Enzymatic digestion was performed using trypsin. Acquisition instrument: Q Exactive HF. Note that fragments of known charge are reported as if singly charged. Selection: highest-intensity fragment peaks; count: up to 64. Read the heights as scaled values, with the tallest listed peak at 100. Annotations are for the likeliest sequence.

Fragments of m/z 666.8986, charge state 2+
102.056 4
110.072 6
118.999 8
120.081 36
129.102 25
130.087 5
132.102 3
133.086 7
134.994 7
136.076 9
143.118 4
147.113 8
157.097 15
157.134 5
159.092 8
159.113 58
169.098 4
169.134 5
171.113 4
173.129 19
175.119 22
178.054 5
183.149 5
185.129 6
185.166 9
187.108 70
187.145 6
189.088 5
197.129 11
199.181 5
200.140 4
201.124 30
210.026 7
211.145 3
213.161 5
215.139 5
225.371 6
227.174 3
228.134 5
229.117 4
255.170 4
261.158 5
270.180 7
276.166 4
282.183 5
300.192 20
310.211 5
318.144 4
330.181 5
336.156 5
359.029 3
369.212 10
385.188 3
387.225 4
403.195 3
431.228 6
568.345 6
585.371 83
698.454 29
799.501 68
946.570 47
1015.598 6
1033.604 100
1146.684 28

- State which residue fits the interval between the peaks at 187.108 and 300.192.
  Gap of 113.084 observed, consistent with residue mass 113.084 for leucine or isoleucine (L/I).

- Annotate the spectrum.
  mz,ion
175.119,y1
276.166,y2
585.371,y5
698.454,y6
799.501,y7
946.570,y8
1033.604,y9
1146.684,y10
187.108,b2
300.192,b3
387.225,b4
568.345,y5-NH3
1015.598,y9-H2O
169.098,b2-H2O
282.183,b3-H2O
369.212,b4-H2O
159.113,a2
169.134,internal PV-CO
173.129,internal IS-CO
183.149,internal LP-CO
185.166,internal VI-CO
187.145,internal TL-CO
197.129,internal PV
201.124,internal IS
211.145,internal LP
213.161,internal VI
215.139,internal TL
310.211,internal LPV
318.144,internal SFT-H2O
336.156,internal SFT
120.081,imm. F

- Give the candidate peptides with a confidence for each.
  SVISFTLPVITR
Certainty: 99%

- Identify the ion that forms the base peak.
  m/z 1033.604 is due to y9, that is, the last 9 residues (SFTLPVITR), charge 1+.

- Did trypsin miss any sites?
  It has none.

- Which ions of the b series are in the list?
  b2, b3 and b4.

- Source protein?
  Midasin (MDN1, Q12019, Saccharomyces cerevisiae), residues 3994 to 4005.